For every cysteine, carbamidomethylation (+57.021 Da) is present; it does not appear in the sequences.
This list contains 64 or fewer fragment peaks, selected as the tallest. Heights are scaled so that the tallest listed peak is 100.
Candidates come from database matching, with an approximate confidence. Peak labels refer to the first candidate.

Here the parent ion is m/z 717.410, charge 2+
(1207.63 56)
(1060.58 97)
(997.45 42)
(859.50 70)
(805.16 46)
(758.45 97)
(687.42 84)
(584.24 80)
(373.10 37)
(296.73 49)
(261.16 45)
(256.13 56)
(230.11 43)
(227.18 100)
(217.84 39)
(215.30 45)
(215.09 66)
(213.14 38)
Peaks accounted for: {"y(5)": 687.42, "y(6) +A": 758.45, "y(7) +T": 859.50, "y(9) +SN": 1060.58, "b(2) +LL": 227.18, "internal-LF": 261.16}
ID: LLFSNTAAQK[Lactyl]LR (0.40)
Neutral mass: 1432.805 Da

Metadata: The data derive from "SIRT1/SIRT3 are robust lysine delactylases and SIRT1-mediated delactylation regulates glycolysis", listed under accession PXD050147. organism=Homo sapiens. Experimental condition: strain: HepG2; material: cells; health: hepatoblastoma; genotype: SIRT1 knockout; extract: lysine lactylation peptide enrichment (pan anti-Kla). The proteins underwent trypsin digestion. Instrument = Q Exactive HF; fragmentation = HCD.